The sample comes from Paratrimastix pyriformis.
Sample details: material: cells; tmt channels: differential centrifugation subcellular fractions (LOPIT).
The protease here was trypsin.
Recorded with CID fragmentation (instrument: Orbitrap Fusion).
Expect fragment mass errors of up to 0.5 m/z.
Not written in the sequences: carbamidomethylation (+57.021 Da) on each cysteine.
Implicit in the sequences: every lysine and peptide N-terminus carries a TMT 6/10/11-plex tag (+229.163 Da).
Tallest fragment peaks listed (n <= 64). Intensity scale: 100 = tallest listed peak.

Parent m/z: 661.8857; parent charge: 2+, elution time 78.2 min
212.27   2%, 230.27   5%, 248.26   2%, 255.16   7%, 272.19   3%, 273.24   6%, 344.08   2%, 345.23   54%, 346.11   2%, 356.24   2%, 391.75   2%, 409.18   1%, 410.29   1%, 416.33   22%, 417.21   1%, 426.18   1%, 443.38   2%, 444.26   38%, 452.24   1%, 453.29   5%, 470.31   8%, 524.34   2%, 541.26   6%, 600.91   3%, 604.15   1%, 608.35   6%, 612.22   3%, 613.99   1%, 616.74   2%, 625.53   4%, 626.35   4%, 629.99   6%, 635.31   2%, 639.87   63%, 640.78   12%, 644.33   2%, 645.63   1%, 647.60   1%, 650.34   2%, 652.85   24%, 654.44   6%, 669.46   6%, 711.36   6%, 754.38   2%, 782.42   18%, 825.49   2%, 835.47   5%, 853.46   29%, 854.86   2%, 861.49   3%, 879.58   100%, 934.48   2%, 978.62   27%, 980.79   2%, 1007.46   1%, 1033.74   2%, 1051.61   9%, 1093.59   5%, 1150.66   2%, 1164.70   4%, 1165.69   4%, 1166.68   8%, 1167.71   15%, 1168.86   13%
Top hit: DVPLGAAPTPR
Posterior probability: 99%
Mass error: +0.9 ppm | Share of listed intensity explained: 65% | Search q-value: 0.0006 | Source protein: tRNA pseudouridine synthase A (PAPYR_9914, A0ABQ8U9Z4) | Position in protein: 252-262 | Organism: Paratrimastix pyriformis | Measured neutral mass: 1321.757 Da | Residues whose order the peaks leave open: P3-L4, P8-T9, P10-R11
Fragment matches: 255.16: y2-NH3; 272.19: y2; 345.23: b1; 416.33: a2; 444.26: b2; 453.29: y4-NH3; 470.31: y4; 612.22: y6; 626.35: a4; 652.85: parent-H2O²⁺; 654.44: b4; 669.46: y7; 711.36: b5; 782.42: y8 or b6; 825.49: a7; 835.47: b7-H2O; 853.46: b7; 861.49: y9-H2O; 879.58: y9; 978.62: y10; 1051.61: b9